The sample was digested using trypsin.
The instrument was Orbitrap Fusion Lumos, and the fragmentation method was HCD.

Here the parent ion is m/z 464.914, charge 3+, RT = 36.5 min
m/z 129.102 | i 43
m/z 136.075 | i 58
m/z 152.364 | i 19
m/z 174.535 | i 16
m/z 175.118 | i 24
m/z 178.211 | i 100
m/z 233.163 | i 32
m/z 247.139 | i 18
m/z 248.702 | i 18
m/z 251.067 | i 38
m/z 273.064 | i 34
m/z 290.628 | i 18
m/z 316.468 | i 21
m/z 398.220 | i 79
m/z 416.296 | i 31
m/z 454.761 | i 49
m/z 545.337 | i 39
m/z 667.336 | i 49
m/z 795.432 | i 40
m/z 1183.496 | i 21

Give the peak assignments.
175.118 (y1), 416.296 (y3), 545.337 (y4), 795.432 (y6), 398.220 (y6^2), 454.761 (y7^2), 136.075 (Imm-Y)

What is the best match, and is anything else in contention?
NPSWLSYEKLR
How sure: 99%